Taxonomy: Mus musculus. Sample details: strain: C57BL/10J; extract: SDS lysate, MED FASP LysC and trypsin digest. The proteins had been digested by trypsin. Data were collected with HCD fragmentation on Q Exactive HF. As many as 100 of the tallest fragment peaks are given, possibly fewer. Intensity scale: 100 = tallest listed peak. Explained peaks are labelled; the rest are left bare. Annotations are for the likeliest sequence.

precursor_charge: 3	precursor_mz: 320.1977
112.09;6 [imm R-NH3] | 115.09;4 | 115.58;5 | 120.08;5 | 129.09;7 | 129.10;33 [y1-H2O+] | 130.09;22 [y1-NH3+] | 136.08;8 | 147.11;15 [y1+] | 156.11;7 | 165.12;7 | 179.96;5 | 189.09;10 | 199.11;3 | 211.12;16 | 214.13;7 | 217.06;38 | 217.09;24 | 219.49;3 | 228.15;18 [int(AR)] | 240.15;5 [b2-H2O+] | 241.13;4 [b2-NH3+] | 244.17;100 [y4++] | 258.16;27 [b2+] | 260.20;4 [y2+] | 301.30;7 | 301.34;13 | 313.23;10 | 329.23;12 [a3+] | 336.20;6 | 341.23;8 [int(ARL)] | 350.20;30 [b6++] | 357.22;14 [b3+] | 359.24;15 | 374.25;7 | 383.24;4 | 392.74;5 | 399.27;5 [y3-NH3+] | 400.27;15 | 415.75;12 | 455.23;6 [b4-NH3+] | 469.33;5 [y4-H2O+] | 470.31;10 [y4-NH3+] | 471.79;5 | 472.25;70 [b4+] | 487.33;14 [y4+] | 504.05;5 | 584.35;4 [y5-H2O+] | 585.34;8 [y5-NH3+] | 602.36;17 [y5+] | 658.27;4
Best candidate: RTVDARLK
Match confidence: very strong, 99%
Mods: none | Formula: C40H75N15O12 | Calculated monoisotopic mass: 957.5720 Da | Mass error: -0.7 ppm | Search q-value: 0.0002 | Taxon: Mus musculus | Precursor neutral mass: 957.571 Da | Order not shown by the fragments: R1-T2, A5-R6